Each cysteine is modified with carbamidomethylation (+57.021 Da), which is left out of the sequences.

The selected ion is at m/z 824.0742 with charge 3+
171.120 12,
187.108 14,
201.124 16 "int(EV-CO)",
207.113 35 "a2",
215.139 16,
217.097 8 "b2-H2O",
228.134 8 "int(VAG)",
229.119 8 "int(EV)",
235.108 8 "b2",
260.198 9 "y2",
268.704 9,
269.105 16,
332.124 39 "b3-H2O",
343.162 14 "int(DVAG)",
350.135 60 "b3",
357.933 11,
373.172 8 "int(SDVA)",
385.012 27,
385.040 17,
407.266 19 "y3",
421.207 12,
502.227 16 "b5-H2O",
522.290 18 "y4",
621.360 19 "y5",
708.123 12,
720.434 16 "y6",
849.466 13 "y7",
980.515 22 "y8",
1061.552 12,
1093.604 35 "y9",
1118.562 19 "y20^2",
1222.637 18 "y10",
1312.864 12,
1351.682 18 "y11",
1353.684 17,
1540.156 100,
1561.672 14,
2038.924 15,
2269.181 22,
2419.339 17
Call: FSDVAGVDEAKEELMEVVDFLK (prob. 99%)
Theoretical neutral mass: 2469.1985 Da
Precursor mass error: +0.9 ppm
Explained intensity: 54%
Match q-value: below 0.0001
Neutral mass: 2469.201 Da
Order taken from the database: F1-S2, V4-K11, L21-K22

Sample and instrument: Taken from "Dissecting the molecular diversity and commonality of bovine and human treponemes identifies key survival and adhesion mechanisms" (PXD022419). Recorded for this sample: organism: Treponema phagedenis; material: cell pellet. Protease for the digest: trypsin. These spectra were measured on Q Exactive.